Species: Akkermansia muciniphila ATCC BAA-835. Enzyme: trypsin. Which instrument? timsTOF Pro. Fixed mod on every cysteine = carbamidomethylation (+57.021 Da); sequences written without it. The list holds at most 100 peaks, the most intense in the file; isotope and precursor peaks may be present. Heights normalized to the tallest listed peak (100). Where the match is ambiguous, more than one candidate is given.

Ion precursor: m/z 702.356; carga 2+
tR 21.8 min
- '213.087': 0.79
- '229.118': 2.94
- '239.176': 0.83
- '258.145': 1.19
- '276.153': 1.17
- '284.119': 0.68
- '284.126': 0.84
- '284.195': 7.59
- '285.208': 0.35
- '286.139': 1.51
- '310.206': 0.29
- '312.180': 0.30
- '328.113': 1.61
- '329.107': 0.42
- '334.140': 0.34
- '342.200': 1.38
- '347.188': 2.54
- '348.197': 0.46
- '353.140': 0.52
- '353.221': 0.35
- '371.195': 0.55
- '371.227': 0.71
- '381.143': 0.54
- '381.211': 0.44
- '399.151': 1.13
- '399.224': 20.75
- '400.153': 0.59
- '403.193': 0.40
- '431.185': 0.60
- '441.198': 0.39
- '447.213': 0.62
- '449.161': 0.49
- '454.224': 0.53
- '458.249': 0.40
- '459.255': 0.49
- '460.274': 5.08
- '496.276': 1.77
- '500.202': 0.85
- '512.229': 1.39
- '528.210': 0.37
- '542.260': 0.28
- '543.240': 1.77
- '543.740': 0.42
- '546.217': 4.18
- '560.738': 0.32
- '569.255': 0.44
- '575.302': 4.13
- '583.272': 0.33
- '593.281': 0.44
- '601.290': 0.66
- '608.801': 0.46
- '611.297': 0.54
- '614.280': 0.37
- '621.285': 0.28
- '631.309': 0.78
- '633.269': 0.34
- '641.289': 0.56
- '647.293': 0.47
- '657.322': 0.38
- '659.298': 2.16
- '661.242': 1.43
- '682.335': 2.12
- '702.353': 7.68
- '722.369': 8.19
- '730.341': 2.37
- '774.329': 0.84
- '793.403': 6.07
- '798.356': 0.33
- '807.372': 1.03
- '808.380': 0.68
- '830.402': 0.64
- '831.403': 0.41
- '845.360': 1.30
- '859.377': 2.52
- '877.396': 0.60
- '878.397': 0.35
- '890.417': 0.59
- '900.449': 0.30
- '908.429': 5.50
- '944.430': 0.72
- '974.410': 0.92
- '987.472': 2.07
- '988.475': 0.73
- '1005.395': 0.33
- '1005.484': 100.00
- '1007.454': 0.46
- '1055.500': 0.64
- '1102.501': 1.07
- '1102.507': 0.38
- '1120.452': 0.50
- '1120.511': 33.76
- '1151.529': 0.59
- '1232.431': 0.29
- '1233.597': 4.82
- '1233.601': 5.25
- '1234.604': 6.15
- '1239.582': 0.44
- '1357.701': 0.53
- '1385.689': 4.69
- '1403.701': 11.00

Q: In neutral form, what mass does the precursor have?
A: Mass (neutral) 1402.697 Da, computed as (m/z − 1.00728) × 2.

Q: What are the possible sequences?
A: GLLDPDAFDLAEK (secure)

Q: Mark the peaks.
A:
276.153	y2
347.188	y3
460.274	y4
575.302	y5
722.369	y6
793.403	y7
908.429	y8
1005.484	y9
1120.511	y10
1233.601	y11
284.195	b3
399.224	b4
496.276	b5
611.297	b6
682.335	b7
944.430	b9
258.145	y2-H2O
890.417	y8-H2O
987.472	y9-H2O
1102.501	y10-H2O
381.211	b4-H2O
593.281	b6-H2O
1239.582	b12-H2O
371.227	a4
702.353	p^2
1403.701	p
213.087	internal DP
229.118	internal LD
328.113	internal DPD
334.140	internal DAF
342.200	internal LLD
399.151	internal DPDA
441.198	internal LDPD
546.217	internal PDAFD
659.298	internal PDAFDL
400.153	internal DPDA iso1
988.475	y9-H2O iso1
1234.604	y11 iso1